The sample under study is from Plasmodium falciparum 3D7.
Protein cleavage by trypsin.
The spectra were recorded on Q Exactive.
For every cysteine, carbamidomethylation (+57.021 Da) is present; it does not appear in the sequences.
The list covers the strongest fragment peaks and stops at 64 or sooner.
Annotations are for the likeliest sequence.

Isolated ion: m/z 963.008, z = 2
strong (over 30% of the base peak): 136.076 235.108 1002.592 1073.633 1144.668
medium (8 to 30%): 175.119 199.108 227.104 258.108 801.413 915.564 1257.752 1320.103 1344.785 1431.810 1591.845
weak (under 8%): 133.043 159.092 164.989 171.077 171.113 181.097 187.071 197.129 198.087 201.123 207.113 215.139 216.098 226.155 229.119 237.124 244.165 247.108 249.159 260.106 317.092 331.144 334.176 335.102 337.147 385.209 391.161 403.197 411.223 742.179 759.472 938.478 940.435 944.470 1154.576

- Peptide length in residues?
  Peptide length = 19 residues.

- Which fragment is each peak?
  {"175.119": "y1 +R", "759.472": "y7", "915.564": "y9 +GV", "1002.592": "y10 +S", "1073.633": "y11 +A", "1144.668": "y12 +A", "1257.752": "y13 +I", "1344.785": "y14 +S", "1431.810": "y15 +S", "1591.845": "y16 +C", "235.108": "b2 +YA", "334.176": "b3 +V", "207.113": "a2", "171.113": "int AV", "198.087": "int ASG-H2O", "201.123": "int SI", "216.098": "int ASG", "260.106": "int VC", "317.092": "int CSS-H2O", "331.144": "int AVC", "335.102": "int CSS", "133.043": "imm(C(cam))", "136.076": "imm(Y)"}

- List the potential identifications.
  YAVCSSIAASGVTSLVLAR, probability 99%